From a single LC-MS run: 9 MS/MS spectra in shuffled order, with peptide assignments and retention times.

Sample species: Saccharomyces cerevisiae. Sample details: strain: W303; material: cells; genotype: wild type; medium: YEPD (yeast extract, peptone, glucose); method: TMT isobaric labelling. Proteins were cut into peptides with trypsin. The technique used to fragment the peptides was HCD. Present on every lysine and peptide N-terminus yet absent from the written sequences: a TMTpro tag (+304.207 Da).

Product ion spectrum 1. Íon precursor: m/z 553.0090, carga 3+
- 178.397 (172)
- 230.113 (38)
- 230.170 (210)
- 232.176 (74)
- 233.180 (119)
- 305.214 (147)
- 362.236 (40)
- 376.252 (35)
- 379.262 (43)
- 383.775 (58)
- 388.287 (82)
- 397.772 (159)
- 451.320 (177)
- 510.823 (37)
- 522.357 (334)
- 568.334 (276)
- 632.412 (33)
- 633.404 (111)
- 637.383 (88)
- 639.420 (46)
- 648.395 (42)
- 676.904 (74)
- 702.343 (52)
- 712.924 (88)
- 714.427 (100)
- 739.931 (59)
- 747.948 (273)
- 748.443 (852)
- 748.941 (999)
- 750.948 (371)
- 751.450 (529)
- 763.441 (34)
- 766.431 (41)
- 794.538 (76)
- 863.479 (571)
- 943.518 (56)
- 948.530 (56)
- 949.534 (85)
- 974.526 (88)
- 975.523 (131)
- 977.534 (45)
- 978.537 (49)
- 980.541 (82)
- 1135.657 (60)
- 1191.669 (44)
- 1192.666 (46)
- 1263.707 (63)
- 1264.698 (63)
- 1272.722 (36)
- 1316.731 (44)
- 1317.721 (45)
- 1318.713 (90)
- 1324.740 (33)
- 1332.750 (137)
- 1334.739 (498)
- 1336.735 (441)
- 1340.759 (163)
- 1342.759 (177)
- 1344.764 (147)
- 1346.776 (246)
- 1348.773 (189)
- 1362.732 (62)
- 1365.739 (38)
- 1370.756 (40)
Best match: GKPEDAK
ID confidence: 0.99
Fragment assignments: 305.214 tag ion, 362.236 b1, 397.772 b2(2+), 451.320 y1, 510.823 b4(2+), 522.357 y2, 568.334 b5(2+), 637.383 y3, 648.395 y6(2+), 766.431 y4, 794.538 b2, 863.479 y5, 1135.657 b5
tR = 9.1 min

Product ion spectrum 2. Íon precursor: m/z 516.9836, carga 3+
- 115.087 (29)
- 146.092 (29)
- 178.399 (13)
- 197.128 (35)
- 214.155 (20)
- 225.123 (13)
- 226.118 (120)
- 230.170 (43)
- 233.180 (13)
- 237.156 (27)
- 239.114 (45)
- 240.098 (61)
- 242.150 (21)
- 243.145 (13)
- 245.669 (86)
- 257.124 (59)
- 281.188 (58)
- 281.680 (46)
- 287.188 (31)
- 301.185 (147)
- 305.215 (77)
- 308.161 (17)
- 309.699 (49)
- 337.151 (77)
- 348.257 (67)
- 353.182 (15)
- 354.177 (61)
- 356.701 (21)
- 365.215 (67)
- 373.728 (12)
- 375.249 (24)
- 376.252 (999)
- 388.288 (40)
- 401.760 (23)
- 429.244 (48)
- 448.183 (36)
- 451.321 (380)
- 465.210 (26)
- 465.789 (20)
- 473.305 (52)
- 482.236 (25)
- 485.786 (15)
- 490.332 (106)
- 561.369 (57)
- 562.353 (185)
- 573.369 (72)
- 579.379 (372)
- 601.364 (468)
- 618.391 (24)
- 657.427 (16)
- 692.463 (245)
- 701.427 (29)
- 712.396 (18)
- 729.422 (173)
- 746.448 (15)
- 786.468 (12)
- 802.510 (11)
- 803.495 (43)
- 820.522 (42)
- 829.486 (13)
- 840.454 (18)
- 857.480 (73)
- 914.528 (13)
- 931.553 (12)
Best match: APQQQLQK
ID confidence: 0.99
Fragment assignments: 214.155 int QL-CO, 226.118 int PQ, 242.150 int QL, 257.124 int QQ, 281.680 y2-NH3(2+), 305.215 tag ion, 348.257 a1, 354.177 int PQQ, 376.252 b1, 451.321 y1, 473.305 b2, 482.236 int PQQQ, 561.369 y2-H2O, 562.353 y2-NH3, 573.369 a3, 579.379 y2, 601.364 b3, 692.463 y3, 701.427 a4, 712.396 b4-NH3, 729.422 b4, 802.510 y4-H2O, 803.495 y4-NH3, 820.522 y4, 829.486 a5, 840.454 b5-NH3, 857.480 b5, 931.553 y5-NH3
tR = 11.2 min

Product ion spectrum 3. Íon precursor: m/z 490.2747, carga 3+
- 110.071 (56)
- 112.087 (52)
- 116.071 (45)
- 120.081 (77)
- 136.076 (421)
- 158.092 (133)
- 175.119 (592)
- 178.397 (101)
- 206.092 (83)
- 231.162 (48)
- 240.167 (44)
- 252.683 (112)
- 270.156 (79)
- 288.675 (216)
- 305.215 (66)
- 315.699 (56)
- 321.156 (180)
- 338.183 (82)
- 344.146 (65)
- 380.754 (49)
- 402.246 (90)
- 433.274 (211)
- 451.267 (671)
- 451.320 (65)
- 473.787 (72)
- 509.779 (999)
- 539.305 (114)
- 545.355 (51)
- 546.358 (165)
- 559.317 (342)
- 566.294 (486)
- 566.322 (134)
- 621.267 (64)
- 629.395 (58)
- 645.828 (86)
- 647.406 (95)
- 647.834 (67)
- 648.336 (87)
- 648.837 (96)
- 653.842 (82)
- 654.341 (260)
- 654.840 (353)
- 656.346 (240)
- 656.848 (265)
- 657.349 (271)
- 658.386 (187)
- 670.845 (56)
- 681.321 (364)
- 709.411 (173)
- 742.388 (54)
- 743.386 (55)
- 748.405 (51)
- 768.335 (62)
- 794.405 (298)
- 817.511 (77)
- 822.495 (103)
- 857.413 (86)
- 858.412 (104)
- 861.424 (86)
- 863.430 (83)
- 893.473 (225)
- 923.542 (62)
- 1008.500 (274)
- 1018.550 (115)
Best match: RDVLDDLYR
ID confidence: 0.99
Fragment assignments: 112.087 imm R-NH3, 136.076 imm Y, 158.092 y1-NH3, 175.119 y1, 231.162 b1(2+), 288.675 b2(2+), 305.215 tag ion, 321.156 y2-NH3, 338.183 y2, 344.146 int LDD, 451.267 y3, 509.779 b6(2+), 559.317 b2-NH3, 566.294 y4, 566.322 b7(2+), 658.386 b3-NH3, 681.321 y5, 794.405 y6, 893.473 y7, 1008.500 y8, 1018.550 b6
tR = 23.4 min

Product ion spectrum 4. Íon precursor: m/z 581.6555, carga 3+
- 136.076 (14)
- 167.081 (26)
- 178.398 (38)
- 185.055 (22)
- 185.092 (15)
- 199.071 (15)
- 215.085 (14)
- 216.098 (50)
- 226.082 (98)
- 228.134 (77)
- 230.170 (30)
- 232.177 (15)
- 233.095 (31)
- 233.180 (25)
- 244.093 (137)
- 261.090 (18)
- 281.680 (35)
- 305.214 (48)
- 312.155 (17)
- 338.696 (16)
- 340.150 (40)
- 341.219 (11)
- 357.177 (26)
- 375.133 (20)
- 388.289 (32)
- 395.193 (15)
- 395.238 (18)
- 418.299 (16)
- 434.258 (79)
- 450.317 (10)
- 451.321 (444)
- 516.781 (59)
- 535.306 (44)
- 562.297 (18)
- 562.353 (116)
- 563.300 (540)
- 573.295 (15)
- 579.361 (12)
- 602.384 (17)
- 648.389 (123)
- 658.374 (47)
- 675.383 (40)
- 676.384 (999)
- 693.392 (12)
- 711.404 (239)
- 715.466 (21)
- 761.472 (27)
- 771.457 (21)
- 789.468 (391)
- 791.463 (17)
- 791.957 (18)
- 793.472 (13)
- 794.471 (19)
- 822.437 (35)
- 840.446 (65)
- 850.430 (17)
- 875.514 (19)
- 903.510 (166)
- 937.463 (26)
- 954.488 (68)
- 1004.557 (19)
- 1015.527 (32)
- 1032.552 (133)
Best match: EEIINEMEK
ID confidence: 0.99
Fragment assignments: 216.098 int NE-CO, 226.082 int NE-H2O, 228.134 int IN, 233.095 int EM-CO, 244.093 int NE, 261.090 int EM, 281.680 y2-H2O(2+), 305.214 tag ion, 341.219 int IIN, 357.177 int INE, 375.133 int NEM, 434.258 b1, 451.321 y1, 535.306 a2, 562.353 y2-H2O, 563.300 b2, 648.389 a3, 658.374 b3-H2O, 676.384 b3, 693.392 y3-H2O, 711.404 y3, 761.472 a4, 771.457 b4-H2O, 789.468 b4, 822.437 y4-H2O, 840.446 y4, 875.514 a5, 903.510 b5, 937.463 y5-NH3, 954.488 y5, 1004.557 a6, 1015.527 b6-NH3, 1032.552 b6
tR = 31.7 min

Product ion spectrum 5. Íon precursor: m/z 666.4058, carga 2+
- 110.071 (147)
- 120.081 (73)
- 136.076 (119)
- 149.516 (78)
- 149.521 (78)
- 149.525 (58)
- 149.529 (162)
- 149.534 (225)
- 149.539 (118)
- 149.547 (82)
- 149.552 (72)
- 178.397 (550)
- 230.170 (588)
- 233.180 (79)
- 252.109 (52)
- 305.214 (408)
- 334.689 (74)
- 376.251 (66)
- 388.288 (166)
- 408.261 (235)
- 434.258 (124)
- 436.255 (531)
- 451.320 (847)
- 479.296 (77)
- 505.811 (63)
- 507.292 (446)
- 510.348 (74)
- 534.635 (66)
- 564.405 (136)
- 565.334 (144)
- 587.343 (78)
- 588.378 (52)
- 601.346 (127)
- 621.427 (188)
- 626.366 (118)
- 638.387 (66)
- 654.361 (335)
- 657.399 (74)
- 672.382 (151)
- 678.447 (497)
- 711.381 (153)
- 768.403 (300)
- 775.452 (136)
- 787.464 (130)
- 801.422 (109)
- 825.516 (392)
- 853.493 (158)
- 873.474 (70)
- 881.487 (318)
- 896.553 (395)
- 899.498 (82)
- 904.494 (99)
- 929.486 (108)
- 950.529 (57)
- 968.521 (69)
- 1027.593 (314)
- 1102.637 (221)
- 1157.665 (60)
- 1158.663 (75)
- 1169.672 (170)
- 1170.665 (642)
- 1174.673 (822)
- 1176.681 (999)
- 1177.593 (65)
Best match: MAFGGLK
ID confidence: 0.99
Fragment assignments: 120.081 imm F, 305.214 tag ion, 408.261 a1, 436.255 b1, 451.320 y1, 479.296 a2, 507.292 b2, 564.405 y2, 621.427 y3, 626.366 a3, 654.361 b3, 657.399 precursor-H2O(2+), 678.447 y4, 711.381 b4, 768.403 b5, 825.516 y5, 853.493 a6, 881.487 b6, 896.553 y6
tR = 33.6 min

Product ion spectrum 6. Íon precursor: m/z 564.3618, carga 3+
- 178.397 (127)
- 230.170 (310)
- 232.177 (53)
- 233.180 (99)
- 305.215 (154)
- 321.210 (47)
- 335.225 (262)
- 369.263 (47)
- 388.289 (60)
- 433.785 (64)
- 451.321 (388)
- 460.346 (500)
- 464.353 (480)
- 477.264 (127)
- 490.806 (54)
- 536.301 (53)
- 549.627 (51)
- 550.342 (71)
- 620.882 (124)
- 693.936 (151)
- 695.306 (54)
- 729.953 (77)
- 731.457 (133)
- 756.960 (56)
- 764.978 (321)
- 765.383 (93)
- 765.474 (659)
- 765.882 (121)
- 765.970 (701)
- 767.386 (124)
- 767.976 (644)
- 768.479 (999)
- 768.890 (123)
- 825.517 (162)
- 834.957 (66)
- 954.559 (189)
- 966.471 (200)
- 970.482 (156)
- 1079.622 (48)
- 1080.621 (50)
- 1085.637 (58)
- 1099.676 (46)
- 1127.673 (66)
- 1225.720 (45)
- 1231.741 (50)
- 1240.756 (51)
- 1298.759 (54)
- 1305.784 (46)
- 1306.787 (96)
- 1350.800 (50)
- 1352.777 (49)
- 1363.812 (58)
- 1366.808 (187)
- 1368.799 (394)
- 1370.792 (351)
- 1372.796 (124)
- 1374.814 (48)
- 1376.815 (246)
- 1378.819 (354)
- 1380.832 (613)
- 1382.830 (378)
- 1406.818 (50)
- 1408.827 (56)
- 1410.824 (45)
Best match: KEGGFLK
ID confidence: 0.99
Fragment assignments: 305.215 tag ion, 369.263 b1(2+), 433.785 b2(2+), 451.321 y1, 490.806 b4(2+), 620.882 b6(2+), 825.517 y5, 954.559 y6, 1099.676 a5, 1127.673 b5, 1240.756 b6
tR = 18.2 min

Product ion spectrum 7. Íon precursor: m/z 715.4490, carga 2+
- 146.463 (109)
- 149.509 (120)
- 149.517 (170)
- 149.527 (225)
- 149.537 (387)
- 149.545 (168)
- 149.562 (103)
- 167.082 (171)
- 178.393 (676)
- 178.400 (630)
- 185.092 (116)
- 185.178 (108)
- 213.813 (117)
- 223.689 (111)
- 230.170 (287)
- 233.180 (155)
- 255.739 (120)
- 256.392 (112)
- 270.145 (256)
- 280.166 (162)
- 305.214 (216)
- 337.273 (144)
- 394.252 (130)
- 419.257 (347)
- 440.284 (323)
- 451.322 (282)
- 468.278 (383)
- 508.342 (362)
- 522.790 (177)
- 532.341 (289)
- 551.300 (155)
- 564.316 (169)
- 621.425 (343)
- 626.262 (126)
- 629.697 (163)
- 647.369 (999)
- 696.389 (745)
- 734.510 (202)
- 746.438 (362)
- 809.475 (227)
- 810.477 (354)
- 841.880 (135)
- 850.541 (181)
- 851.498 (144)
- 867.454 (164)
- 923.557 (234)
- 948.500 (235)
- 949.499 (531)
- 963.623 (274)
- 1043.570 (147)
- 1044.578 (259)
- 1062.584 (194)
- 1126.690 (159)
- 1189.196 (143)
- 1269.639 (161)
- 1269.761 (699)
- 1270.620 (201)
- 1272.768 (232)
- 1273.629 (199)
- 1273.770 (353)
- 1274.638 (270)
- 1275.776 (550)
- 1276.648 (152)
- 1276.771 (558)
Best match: YLDILGK
ID confidence: 0.95
Fragment assignments: 305.214 tag ion, 440.284 a1, 451.322 y1, 468.278 b1, 508.342 y2, 621.425 y3, 696.389 b3, 734.510 y4, 809.475 b4
tR = 50.0 min

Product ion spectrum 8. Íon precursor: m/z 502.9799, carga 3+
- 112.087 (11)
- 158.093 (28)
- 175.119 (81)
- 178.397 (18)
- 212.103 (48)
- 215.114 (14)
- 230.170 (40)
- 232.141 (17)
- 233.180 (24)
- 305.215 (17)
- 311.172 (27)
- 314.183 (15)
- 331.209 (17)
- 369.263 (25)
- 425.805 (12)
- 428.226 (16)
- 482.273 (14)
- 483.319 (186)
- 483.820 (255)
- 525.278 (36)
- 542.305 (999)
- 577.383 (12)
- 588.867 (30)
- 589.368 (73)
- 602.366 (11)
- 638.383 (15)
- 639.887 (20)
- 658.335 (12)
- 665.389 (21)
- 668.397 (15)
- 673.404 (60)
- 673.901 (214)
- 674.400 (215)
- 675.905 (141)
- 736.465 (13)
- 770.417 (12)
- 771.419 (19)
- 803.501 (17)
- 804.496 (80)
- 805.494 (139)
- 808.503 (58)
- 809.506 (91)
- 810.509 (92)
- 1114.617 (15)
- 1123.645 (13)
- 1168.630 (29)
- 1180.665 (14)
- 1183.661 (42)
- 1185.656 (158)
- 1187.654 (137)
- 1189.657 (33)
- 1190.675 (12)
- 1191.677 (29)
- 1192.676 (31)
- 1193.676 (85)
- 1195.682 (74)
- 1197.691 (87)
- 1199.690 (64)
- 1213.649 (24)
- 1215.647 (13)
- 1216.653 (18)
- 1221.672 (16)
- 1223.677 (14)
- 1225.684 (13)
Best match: KLDPNVGR
ID confidence: 0.99
Fragment assignments: 112.087 imm R-NH3, 158.093 y1-NH3, 175.119 y1, 215.114 y2-NH3, 232.141 y2, 305.215 tag ion, 311.172 int PNV, 314.183 y3-NH3, 331.209 y3, 369.263 b1(2+), 425.805 b2(2+), 428.226 y4-NH3, 483.319 b3(2+), 525.278 y5-NH3, 542.305 y5, 588.867 b5(2+), 770.417 y7
tR = 11.7 min

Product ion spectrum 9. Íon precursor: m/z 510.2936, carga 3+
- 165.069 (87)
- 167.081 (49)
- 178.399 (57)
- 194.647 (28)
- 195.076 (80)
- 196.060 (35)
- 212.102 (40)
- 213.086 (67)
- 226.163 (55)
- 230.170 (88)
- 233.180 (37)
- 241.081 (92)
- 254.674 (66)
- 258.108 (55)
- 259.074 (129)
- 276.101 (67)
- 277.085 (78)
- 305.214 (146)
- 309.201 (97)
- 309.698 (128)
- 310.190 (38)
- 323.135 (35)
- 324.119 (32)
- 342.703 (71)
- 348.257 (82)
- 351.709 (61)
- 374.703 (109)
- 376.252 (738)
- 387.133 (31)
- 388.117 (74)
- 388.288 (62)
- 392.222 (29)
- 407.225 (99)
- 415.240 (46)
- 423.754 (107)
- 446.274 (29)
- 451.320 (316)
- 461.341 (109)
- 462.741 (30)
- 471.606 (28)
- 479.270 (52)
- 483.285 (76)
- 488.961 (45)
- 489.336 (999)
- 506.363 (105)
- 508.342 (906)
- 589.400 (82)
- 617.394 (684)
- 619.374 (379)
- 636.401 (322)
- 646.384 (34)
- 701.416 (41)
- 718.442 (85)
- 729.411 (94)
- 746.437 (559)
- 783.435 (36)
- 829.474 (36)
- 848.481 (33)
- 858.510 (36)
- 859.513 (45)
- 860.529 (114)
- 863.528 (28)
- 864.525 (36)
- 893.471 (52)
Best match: AIQEM[+15.9949]QGK
ID confidence: 0.99
Fragment assignments: 226.163 y1(2+), 254.674 y2(2+), 258.108 int QE, 259.074 int EM[+15.9949]-H2O, 276.101 int M[+15.9949]Q, 277.085 int EM[+15.9949], 305.214 tag ion, 310.190 y3-NH3(2+), 348.257 a1, 376.252 b1, 392.222 y4(2+), 451.320 y1, 461.341 a2, 488.961 precursor-CH4SO(3+), 489.336 b2, 508.342 y2, 589.400 a3, 617.394 b3, 619.374 y3-NH3, 636.401 y3, 718.442 a4, 729.411 b4-NH3, 746.437 b4, 783.435 y4, 829.474 b5-CH4SO, 848.481 y5-CH4SO, 893.471 b5
tR = 9.7 min